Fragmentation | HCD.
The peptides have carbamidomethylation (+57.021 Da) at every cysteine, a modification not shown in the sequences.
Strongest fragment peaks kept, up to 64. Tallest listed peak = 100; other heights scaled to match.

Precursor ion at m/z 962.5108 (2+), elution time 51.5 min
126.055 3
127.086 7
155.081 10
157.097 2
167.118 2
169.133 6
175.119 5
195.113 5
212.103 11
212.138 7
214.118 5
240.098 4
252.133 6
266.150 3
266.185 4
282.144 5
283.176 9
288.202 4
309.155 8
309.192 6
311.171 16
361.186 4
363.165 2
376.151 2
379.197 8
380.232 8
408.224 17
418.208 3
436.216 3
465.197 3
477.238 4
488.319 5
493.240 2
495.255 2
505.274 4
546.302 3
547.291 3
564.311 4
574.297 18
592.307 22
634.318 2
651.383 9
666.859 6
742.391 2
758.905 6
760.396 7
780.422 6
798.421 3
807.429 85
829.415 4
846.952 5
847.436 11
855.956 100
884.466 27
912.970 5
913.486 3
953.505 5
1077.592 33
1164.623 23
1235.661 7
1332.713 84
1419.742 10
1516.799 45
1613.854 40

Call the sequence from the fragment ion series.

A neutral mass of 1923.007 Da follows from the precursor at m/z 962.5108 with charge 2+.

y series, read from the C-terminus, starting from water plus a proton (19.018):
y1 175.119: +156.101 = R
y2 288.202: +113.083 = L/I
y4 488.319: +200.117 = possibly L/I + S, or T + V
y5 651.383: +163.064 = Y
y6 780.422: +129.039 = perhaps E
y? 1077.592: +297.170 = residues not identified by this step
y? 1164.623: +87.031 = S
y? 1235.661: +71.038 = A
y? 1332.713: +97.052 = P
y? 1419.742: +87.029 = S
y? 1516.799: +97.057 = P
y? 1613.854: +97.055 = P
Between the last y ion and the whole peptide (MH+): 310.16 = residues not identified by this step

Reading the b ions from the N-terminus, with a proton (1.007) as the start:
b? 157.097: +156.090 = possibly R, or G + V
b? 214.118: +57.021 = G
b? 311.171: +97.053 = P
b? 408.224: +97.053 = P
b? 505.274: +97.050 = P
b? 592.307: +87.033 = S
b? 760.396: +168.089 = possibly A + P
b? 847.436: +87.040 = S

The steps fix {156.090}GPPPSPAS{297.170}{129.039}Y{200.117}LR, where a mass stands for residues that they leave open. Any L could be I.

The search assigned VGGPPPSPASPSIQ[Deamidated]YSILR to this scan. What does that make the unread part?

- VG: calculated 156.090, observed 156.090
- PSI: calculated 297.169, observed 297.170
- Q[Deamidated]: calculated 129.043, observed 129.039
- SI: calculated 200.116, observed 200.117
Whole peptide: calculated 1923.010 Da, measured 1923.007.

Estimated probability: 0.99
Marked peaks:
855.956,y16^2+
807.429,y15^2+
1332.713,y12
1516.799,y14
1613.854,y15
1077.592,y9
884.466,y17^2+
1164.623,y10
592.307,b7
574.297,b7-H2O
408.224,b5
311.171,b4
212.103,int GGP
847.436,b10
155.081,int GP
1419.742,y13
651.383,y5
283.176,a4
379.197,int PPPS
309.155,int GGPP
1235.661,y11
127.086,int GP-CO
760.396,b9
758.905,y14^2+
666.859,y12^2+
780.422,y6
252.133,int GPP
214.118,b3
282.144,int PPS
175.119,y1
488.319,y4
912.970,y18^2+
195.113,int PP
846.952,y16-H2O^2+
953.505,precursor-H2O^2+
564.311,a7
288.202,y2
829.415,b10-H2O
505.274,b6
798.421,y15-H2O^2+
157.097,b2
742.391,b9-H2O
167.118,int PP-CO